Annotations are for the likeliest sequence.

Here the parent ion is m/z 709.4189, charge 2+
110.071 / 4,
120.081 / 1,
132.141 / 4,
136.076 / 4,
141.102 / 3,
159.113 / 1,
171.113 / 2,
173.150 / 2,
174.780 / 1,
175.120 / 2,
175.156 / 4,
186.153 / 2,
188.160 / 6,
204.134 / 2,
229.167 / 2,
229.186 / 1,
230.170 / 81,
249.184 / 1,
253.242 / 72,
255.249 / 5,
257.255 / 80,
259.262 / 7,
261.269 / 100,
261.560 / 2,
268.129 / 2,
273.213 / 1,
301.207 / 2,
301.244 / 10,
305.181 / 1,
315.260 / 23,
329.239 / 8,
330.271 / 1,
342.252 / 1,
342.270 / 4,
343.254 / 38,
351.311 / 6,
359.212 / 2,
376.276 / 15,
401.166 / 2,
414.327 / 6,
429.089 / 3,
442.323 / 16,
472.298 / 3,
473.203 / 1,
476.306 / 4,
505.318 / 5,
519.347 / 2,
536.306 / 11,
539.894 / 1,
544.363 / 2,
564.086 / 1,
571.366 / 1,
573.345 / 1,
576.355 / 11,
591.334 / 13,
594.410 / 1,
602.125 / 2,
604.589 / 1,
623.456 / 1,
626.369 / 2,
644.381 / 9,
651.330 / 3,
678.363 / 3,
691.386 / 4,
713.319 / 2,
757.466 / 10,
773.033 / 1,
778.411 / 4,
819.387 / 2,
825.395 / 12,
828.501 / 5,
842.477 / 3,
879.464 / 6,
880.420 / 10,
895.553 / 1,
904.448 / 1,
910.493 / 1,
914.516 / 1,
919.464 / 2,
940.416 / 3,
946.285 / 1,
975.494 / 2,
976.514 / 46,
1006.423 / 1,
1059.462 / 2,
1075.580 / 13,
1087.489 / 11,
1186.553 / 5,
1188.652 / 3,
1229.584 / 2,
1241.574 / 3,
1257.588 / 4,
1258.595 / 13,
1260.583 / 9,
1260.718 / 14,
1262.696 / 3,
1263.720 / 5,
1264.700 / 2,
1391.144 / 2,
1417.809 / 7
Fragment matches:
| m/z | ion |
|---|---|
| 376.276 | y1 +K(+229.16) |
| 505.318 | y2 +E |
| 576.355 | y3 +A |
| 691.386 | y4 +D |
| 778.411 | y5 +S |
| 879.464 | y6 +T |
| 976.514 | y7 +P |
| 1075.580 | y8 +V |
| 343.254 | b1 +(+229.16)-I |
| 442.323 | b2 +V |
| 842.477 | b6 |
| 315.260 | a1 |
| 414.327 | a2 |
| 401.166 | int(PTSD) |
| 230.170 | cleaved tag |
What it could be: {"(+229.16)-IVPTSDAEK(+229.16)": "99%"}
Mods: a TMT 6/10/11-plex tag on the N-terminus and a TMT 6/10/11-plex tag on K9 | Molecular formula: C57[13C]8H110N12[15N]2O20 | Monoisotopic mass: 1416.8230 Da | Bonds covered: 8 of 8 | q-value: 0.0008 | Source protein: CAP-Gly domain-containing protein (MGAL_10B088758, A0A8B6E8G8) | Taxon: Mytilus galloprovincialis | Measured neutral mass: 1416.823 Da | Residues whose order the peaks leave open: none
Likely interfering peptide: (+229.16)-VFDSSDC(+57.02)K(+229.16), 2+, precursor 708.37. Ions: b2 476.306, y2 536.306, b3 591.334, y3 651.330, b4 678.363, y5 825.395, b6 880.420, y7 1087.489

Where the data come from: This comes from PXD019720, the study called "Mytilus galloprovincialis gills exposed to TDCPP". The sample material stems from Mytilus galloprovincialis. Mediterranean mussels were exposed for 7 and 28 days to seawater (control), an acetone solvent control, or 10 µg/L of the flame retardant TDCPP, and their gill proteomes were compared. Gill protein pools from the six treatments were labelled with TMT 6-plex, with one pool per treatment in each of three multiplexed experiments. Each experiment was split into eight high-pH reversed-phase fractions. The sample: run type: fraction series; material: gills; mixed conditions: control, solvent control (acetone) and TDCPP 10 µg/L at 7 and 28 days; extract: high pH reversed-phase peptide fraction; fraction: fraction 4. enzyme=trypsin. Analysis was carried out on LTQ Orbitrap Elite.